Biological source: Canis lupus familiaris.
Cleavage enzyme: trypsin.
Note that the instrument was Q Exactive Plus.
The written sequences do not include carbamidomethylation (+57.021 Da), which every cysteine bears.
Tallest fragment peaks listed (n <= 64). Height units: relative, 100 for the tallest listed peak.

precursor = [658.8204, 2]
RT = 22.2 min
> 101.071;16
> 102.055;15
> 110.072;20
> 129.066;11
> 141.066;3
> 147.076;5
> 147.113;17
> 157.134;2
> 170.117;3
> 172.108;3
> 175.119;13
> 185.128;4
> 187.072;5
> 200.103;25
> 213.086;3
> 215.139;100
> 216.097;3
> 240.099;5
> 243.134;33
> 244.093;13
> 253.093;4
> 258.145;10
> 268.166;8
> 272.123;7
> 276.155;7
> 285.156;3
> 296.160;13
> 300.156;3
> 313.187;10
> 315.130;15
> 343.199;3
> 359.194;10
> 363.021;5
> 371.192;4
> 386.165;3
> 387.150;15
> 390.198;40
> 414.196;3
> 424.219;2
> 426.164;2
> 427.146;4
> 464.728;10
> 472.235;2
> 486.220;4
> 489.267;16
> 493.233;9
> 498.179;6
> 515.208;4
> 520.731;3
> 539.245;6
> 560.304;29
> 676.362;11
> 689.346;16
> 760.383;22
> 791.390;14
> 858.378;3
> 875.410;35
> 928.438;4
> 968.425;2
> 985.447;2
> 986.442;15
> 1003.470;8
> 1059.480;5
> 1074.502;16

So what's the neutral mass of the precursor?
The value is 1315.626 Da, the product of (m/z − 1.00728) and 2.

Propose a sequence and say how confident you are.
{"ELAQDAEAVNEK": "almost certain, 99%"}

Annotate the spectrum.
{"imm(Q)": 101.07, "a1": 102.06, "y1": 147.11, "int. LA-CO": 157.13, "int. AQ-CO": 172.11, "int. LA": 185.13, "int. DA": 187.07, "int. AQ": 200.10, "a2": 215.14, "int. QD-CO": 216.10, "b2": 243.13, "int. QD": 244.09, "y2-H2O": 258.15, "int. AEA": 272.12, "y2": 276.16, "int. AVN": 285.16, "b3-H2O": 296.16, "int. EAV": 300.16, "int. LAQ": 313.19, "int. AQD": 315.13, "int. AEAV": 371.19, "int. AQDA": 386.17, "int. DAEA": 387.15, "y3": 390.20, "int. EAVN": 414.20, "b4-H2O": 424.22, "y4-NH3": 472.24, "y4": 489.27, "y9-H2O^2": 493.23, "b5-H2O": 539.25, "y5": 560.30, "y6": 689.35, "y7": 760.38, "y8-NH3": 858.38, "y8": 875.41, "y9-NH3": 986.44, "y9": 1003.47, "y10": 1074.50}